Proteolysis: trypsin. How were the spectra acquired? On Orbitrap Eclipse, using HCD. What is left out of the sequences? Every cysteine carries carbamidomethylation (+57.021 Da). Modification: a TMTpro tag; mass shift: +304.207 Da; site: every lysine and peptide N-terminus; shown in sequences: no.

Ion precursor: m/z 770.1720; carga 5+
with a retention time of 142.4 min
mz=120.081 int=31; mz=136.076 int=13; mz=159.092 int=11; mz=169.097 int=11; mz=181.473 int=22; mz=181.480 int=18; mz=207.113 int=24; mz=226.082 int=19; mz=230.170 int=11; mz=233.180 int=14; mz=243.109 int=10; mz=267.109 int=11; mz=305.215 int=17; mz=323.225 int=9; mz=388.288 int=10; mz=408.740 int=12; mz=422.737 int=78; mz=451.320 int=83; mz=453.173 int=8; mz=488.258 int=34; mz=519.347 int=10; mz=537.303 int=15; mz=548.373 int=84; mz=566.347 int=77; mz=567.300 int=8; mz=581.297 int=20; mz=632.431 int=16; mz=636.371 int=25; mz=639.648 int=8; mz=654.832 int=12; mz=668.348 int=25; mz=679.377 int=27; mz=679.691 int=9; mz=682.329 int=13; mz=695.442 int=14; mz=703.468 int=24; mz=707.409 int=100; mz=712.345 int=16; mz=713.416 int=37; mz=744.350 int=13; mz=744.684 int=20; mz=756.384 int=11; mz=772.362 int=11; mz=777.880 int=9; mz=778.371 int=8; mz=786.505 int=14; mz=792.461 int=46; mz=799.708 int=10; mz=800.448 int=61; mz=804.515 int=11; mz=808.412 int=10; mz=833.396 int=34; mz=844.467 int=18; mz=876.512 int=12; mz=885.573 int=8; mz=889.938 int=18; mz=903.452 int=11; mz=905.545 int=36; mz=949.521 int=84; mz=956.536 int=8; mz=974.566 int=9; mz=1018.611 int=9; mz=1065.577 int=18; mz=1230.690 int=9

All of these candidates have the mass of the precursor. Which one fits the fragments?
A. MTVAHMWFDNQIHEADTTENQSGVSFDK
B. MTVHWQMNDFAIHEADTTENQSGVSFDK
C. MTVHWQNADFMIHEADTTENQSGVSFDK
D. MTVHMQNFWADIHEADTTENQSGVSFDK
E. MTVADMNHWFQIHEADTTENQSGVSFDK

Result: A, MTVAHMWFDNQIHEADTTENQSGVSFDK.

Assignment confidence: 0.99
Annotated peaks: imm. F (120.081), imm. W (159.092), internal NQ (243.109), internal HE (267.109), cleaved tag (305.215), b(5)++ (422.737), y(1) (451.320), internal HEAD (453.173), b(6)++ (488.258), b(2) (537.303), y(2) (566.347), b(7)++ (581.297), b(3) (636.371), b(8)++ (654.832), b(14)+++ (682.329), b(4) (707.409), b(9)++ (712.345), y(3) (713.416), b(16)+++ (744.350), b(16)+++ 13C (744.684), y(4) (800.448), b(11)++ (833.396), b(5) (844.467), b(12)++ (889.938), y(6) (956.536)